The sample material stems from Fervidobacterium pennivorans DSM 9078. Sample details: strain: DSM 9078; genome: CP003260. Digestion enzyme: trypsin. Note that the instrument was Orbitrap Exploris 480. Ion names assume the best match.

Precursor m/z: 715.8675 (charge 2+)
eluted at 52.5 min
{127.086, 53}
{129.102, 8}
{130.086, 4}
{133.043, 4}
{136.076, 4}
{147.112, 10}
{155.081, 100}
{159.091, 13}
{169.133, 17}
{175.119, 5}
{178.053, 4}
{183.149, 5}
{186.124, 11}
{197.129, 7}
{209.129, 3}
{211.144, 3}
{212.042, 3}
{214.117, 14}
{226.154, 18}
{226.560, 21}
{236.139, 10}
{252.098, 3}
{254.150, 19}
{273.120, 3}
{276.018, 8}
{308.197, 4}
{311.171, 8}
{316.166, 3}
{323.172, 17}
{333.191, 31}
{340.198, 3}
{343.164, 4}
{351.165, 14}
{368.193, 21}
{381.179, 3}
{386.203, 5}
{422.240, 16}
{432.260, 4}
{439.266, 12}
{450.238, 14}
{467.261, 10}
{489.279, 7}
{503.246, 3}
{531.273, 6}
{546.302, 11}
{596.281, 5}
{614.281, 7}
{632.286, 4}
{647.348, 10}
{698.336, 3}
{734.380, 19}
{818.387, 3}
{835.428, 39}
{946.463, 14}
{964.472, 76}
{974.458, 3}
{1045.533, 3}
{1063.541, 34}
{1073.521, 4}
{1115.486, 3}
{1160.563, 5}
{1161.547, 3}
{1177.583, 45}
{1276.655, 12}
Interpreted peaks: a2 127.086 | y1-18 129.102 | y1-17 130.086 | y1 147.112 | b2 155.081 | immonium W 159.091 | int PV-28 169.133 | int VN-28 186.124 | int PV 197.129 | int VN 214.117 | a3 226.154 | b3-18 236.139 | b3 254.150 | int PVN 311.171 | y2-17 316.166 | y2 333.191 | a4 340.198 | int NVE 343.164 | b4-17 351.165 | b4 368.193 | y3 432.260 | a5 439.266 | b5-17 450.238 | b5 467.261 | y4 489.279 | y5 546.302 | y6 647.348 | y7 734.380 | y8 835.428 | y9-18 946.463 | y9 964.472 | y10-18 1045.533 | y10 1063.541 | y11-17 1160.563 | y11 1177.583 | y12 1276.655
Best hit: GPVNVETSTGGVWK
Est. probability: 99%
Also possible: none close
Modifications: none; Formula: C63H99N17O21; Mass error: +0.2 ppm; Cleavages seen: 12 of 13; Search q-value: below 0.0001; Protein match: TIGR00266 family protein (Ferpe_1439, H9UDB7); Position in protein: 36-49; Species: Fervidobacterium pennivorans; Order not shown by the fragments: G1-P2